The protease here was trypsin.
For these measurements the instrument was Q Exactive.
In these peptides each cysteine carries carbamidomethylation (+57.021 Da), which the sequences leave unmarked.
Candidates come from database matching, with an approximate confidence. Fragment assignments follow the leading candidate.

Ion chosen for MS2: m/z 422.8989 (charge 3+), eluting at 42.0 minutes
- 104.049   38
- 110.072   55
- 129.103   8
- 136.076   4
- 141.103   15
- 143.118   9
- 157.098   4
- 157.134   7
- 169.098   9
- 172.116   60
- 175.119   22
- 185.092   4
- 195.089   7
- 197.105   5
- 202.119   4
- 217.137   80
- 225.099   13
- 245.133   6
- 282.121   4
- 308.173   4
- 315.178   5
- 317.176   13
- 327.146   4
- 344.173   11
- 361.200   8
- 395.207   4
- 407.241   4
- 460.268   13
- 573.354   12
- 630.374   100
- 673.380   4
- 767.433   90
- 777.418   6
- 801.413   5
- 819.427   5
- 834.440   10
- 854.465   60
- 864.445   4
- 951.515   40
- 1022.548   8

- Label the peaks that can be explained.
  175.119: y1, 361.200: y2, 460.268: y3, 573.354: y4, 630.374: y5, 767.433: y6, 854.465: y7, 951.515: y8, 1022.548: y9, 245.133: b2, 344.173: y2-NH3, 217.137: a2, 141.103: AP-CO internal, 157.098: PS-CO internal, 169.098: AP internal, 185.092: PS internal, 195.089: HG internal, 197.105: SH-CO internal, 225.099: SH internal, 282.121: SHG internal, 308.173: HGI internal, 395.207: SHGI internal, 407.241: HGIV internal, 110.072: H immonium

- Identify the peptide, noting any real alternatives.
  {"MIAPSHGIVWR": "99%"}